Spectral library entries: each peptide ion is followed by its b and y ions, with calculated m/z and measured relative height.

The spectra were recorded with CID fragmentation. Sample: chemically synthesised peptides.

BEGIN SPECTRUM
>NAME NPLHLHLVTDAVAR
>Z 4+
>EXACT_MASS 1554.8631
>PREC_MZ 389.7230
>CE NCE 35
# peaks
- 606.330[100%] [b11++]
- 422.748[70%] [y8++]
- 246.156[66%] [y2]
- 570.812[42%] [b10++]
- 437.579[26%] [b12+++]
- 345.224[20%] [y3]
- 404.556[20%] [b11+++]
- 380.877[12%] [b10+++]
- 173.116[8%] [y3++]
- 416.262[5%] [y4]
- 208.634[3%] [y4++]
- 462.774[3%] [b8++]
- 513.298[2%] [b9++]
- 175.119[2%] [y1]
- 655.864[2%] [b12++]
- 342.535[1%] [b9+++]
- 461.258[1%] [b13+++]
- 448.930[1%] [y12+++]
- 316.672[1%] [y6++]
- 531.289[1%] [y5]
- 481.281[1%] [y13+++]
- 266.148[1%] [y5++]
- 308.852[1%] [b8+++]
- 413.240[1%] [b7++]
- 356.698[1%] [b6++]
- 325.187[1%] [b3]
- 123.582[1%] [y2++]
- 491.277[1%] [y9++]
- 288.169[1%] [b5++]
- 366.206[1%] [y7++]
- 327.854[1%] [y9+++]
- 411.235[1%] [y11+++]
- 632.336[1%] [y6]
- 212.103[1%] [b2]
- 924.541[1%] [b8]
- 547.819[1%] [y10++]
- 365.549[1%] [y10+++]
- 231.627[1%] [b4++]
- 238.134[1%] [b6+++]
- 712.389[1%] [b6]
- 825.473[1%] [b7]
- 691.383[1%] [b13++]
- 616.349[1%] [y11++]
END SPECTRUM

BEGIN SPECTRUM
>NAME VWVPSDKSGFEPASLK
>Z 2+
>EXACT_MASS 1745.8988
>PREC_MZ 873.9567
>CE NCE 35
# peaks
- 681.849[100%] [y13++]
- 1362.690[56%] [y13]
- 731.383[40%] [y14++]
- 848.451[16%] [y8]
- 935.483[15%] [y9]
- 515.319[14%] [y5]
- 1063.578[13%] [y10]
- 286.155[11%] [b2]
- 1232.595[7%] [b11]
- 824.422[4%] [y15++]
- 1461.758[4%] [y14]
- 385.223[4%] [b3]
- 633.322[3%] [y12++]
- 1265.637[3%] [y12]
- 1103.552[3%] [b10]
- 1178.605[3%] [y11]
- 644.361[2%] [y6]
- 791.430[2%] [y7]
- 589.806[2%] [y11++]
- 684.335[2%] [b6]
- 532.293[2%] [y10++]
- 800.904[1%] [b15++]
- 347.229[1%] [y3]
- 744.362[1%] [b14++]
- 812.430[1%] [b7]
- 899.462[1%] [b8]
- 956.484[1%] [b9]
- 1600.801[1%] [b15]
- 1400.684[1%] [b13]
- 1487.717[1%] [b14]
- 700.846[1%] [b13++]
- 482.276[1%] [b4]
- 418.266[1%] [y4]
- 468.245[1%] [y9++]
- 260.197[1%] [y2]
- 1329.647[1%] [b12]
- 569.308[1%] [b5]
- 665.327[1%] [b12++]
- 552.280[1%] [b10++]
- 450.235[1%] [b8++]
- 1647.838[1%] [y15]
END SPECTRUM

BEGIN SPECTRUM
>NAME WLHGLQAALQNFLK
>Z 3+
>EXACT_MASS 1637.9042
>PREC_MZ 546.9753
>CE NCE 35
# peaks
- 439.238[100%] [b8++]
- 762.451[85%] [y6]
- 649.367[83%] [y5]
- 746.907[76%] [b13++]
- 495.780[65%] [b9++]
- 521.308[34%] [y4]
- 877.468[34%] [b8]
- 381.729[33%] [y6++]
- 403.719[32%] [b7++]
- 690.365[29%] [b12++]
- 417.248[25%] [y7++]
- 833.488[19%] [y7]
- 806.431[17%] [b7]
- 904.525[16%] [y8]
- 559.809[13%] [b10++]
- 452.766[11%] [y8++]
- 735.394[11%] [b6]
- 670.378[10%] [y12++]
- 325.187[9%] [y5++]
- 260.197[8%] [y2]
- 368.200[8%] [b6++]
- 407.265[7%] [y3]
- 516.795[7%] [y9++]
- 726.920[4%] [y13++]
- 990.552[3%] [b9]
- 607.335[3%] [b5]
- 616.830[3%] [b11++]
- 437.230[2%] [b3]
- 573.338[2%] [y10++]
- 261.158[2%] [y4++]
- 304.171[1%] [b5++]
- 601.848[1%] [y11++]
- 1118.611[1%] [b10]
- 1202.689[1%] [y11]
- 300.171[1%] [b2]
END SPECTRUM

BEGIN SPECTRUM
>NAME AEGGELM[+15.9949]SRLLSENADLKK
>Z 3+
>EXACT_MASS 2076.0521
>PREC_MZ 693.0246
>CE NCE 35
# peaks
- 938.993[100%] [y17++]
- 817.441[18%] [y7]
- 817.451[18%] [y14++]
- 904.473[11%] [y8]
- 910.483[8%] [y16++]
- 760.909[7%] [y13++]
- 881.972[5%] [y15++]
- 845.391[4%] [b16++]
- 587.300[4%] [b11++]
- 901.933[3%] [b17++]
- 388.292[3%] [y3]
- 530.758[3%] [b10++]
- 965.981[3%] [b18++]
- 643.875[3%] [y11++]
- 1003.515[2%] [y18++]
- 1017.557[2%] [y9]
- 1060.509[2%] [b10]
- 574.356[2%] [y5]
- 509.282[2%] [y9++]
- 474.216[2%] [b9++]
- 452.740[2%] [y8++]
- 1173.593[2%] [b11]
- 444.173[1%] [b5]
- 201.087[1%] [b2]
- 752.359[1%] [b14++]
- 565.824[1%] [y10++]
- 787.878[1%] [b15++]
- 557.257[1%] [b6]
- 947.425[1%] [b9]
- 503.319[1%] [y4]
- 258.108[1%] [b3]
- 1130.642[1%] [y10]
- 315.130[1%] [b4]
- 791.324[1%] [b8]
- 275.208[1%] [y2]
- 704.292[1%] [b7]
- 409.224[1%] [y7++]
- 1260.625[1%] [b12]
- 344.703[1%] [y6++]
- 687.391[1%] [y12++]
- 1389.668[1%] [b13]
- 252.163[1%] [y4++]
- 688.399[1%] [y6]
- 1802.859[1%] [b17]
- 1574.748[1%] [b15]
- 1286.743[1%] [y11]
END SPECTRUM

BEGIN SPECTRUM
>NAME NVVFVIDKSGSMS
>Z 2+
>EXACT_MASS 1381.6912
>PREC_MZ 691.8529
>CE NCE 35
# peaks
- 824.382[100%] [y8]
- 1070.519[84%] [y10]
- 639.332[78%] [b12++]
- 1146.615[71%] [b11]
- 711.298[67%] [y7]
- 923.450[55%] [y9]
- 559.324[54%] [b5]
- 585.297[51%] [y11++]
- 1169.587[42%] [y11]
- 313.187[39%] [b3]
- 672.408[38%] [b6]
- 573.811[32%] [b11++]
- 596.271[32%] [y6]
- 460.255[30%] [b4]
- 1002.562[24%] [b9]
- 915.530[21%] [b8]
- 787.435[20%] [b7]
- 1059.583[18%] [b10]
- 468.176[13%] [y5]
- 237.090[11%] [y2]
- 214.119[9%] [b2]
- 634.831[9%] [y12++]
- 381.144[9%] [y4]
- 530.295[8%] [b10++]
- 462.229[6%] [y9++]
- 324.122[4%] [y3]
- 501.785[3%] [b9++]
- 356.153[2%] [y7++]
- 535.763[2%] [y10++]
- 458.269[2%] [b8++]
- 1277.656[1%] [b12]
- 1268.656[1%] [y12]
END SPECTRUM

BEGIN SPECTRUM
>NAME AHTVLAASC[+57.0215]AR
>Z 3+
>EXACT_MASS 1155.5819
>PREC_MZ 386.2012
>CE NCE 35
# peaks
- 374.692[100%] [y7++]
- 332.692[51%] [b7++]
- 493.219[46%] [y4]
- 282.632[42%] [y5++]
- 593.341[26%] [b6]
- 247.113[24%] [y4++]
- 406.187[19%] [y3]
- 522.303[19%] [b5]
- 376.208[18%] [b8++]
- 297.174[16%] [b6++]
- 564.256[15%] [y5]
- 664.378[10%] [b7]
- 246.156[8%] [y2]
- 409.219[7%] [b4]
- 456.224[6%] [b9++]
- 209.103[5%] [b2]
- 261.655[4%] [b5++]
- 635.293[3%] [y6]
- 310.151[3%] [b3]
- 491.742[2%] [b10++]
- 175.119[2%] [y1]
- 203.597[1%] [y3++]
- 751.410[1%] [b8]
- 205.113[1%] [b4++]
- 543.280[1%] [y10++]
- 424.226[1%] [y8++]
- 123.582[1%] [y2++]
- 748.377[1%] [y7]
END SPECTRUM

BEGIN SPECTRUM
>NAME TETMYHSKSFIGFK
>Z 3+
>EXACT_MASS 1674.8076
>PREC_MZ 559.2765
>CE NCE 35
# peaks
- 723.366[100%] [y12++]
- 231.098[9%] [b2]
- 672.842[9%] [y11++]
- 607.322[6%] [y10++]
- 787.887[5%] [y13++]
- 533.237[4%] [b9++]
- 457.261[4%] [y8++]
- 698.387[2%] [y6]
- 525.790[2%] [y9++]
- 765.358[1%] [b13++]
- 463.186[1%] [b4]
- 332.145[1%] [b3]
- 489.721[1%] [b8++]
- 763.308[1%] [b6]
- 464.287[1%] [y4]
- 611.355[1%] [y5]
- 626.249[1%] [b5]
- 913.514[1%] [y8]
- 351.203[1%] [y3]
- 663.313[1%] [b11++]
- 382.158[1%] [b6++]
- 425.674[1%] [b7++]
- 826.482[1%] [y7]
- 691.824[1%] [b12++]
- 294.181[1%] [y2]
- 850.340[1%] [b7]
- 1050.573[1%] [y9]
- 306.181[1%] [y5++]
- 176.105[1%] [y3++]
END SPECTRUM

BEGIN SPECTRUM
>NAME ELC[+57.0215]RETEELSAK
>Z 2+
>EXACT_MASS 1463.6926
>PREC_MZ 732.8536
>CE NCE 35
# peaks
- 1047.441[100%] [b8]
- 668.332[97%] [y11++]
- 1318.594[66%] [b11]
- 918.399[61%] [b7]
- 1160.525[52%] [b9]
- 418.266[43%] [y4]
- 1247.557[40%] [b10]
- 547.309[38%] [y5]
- 688.308[29%] [b5]
- 305.182[27%] [y3]
- 676.351[17%] [y6]
- 524.224[16%] [b8++]
- 777.399[15%] [y7]
- 906.441[14%] [y8]
- 611.790[13%] [y10++]
- 559.266[13%] [b4]
- 789.356[12%] [b6]
- 580.766[8%] [b9++]
- 218.150[8%] [y2]
- 659.801[7%] [b11++]
- 389.203[7%] [y7++]
- 624.282[6%] [b10++]
- 1062.543[5%] [y9]
- 1222.573[4%] [y10]
- 459.703[3%] [b7++]
- 403.165[3%] [b3]
- 243.134[2%] [b2]
- 1335.657[2%] [y11]
- 338.679[2%] [y6++]
END SPECTRUM

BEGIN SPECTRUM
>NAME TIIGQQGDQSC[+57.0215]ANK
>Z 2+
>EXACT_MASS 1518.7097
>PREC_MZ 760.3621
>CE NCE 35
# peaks
- 653.296[100%] [y12++]
- 879.362[34%] [y8]
- 1192.501[29%] [y11]
- 1007.421[20%] [y9]
- 579.255[14%] [y5]
- 596.754[12%] [y11++]
- 707.314[9%] [y6]
- 641.362[9%] [b6]
- 492.223[8%] [y4]
- 1305.585[7%] [y12]
- 822.341[6%] [y7]
- 813.410[5%] [b8]
- 941.469[5%] [b9]
- 1259.568[5%] [b12]
- 1135.480[4%] [y10]
- 328.223[4%] [b3]
- 1373.611[4%] [b13]
- 513.303[4%] [b5]
- 332.193[3%] [y3]
- 1028.501[3%] [b10]
- 1188.531[3%] [b11]
- 261.156[3%] [y2]
- 568.243[2%] [y10++]
- 698.383[2%] [b7]
- 385.245[1%] [b4]
- 215.139[1%] [b2]
- 709.838[1%] [y13++]
- 504.214[1%] [y9++]
- 411.674[1%] [y7++]
- 440.185[1%] [y8++]
- 1418.669[1%] [y13]
END SPECTRUM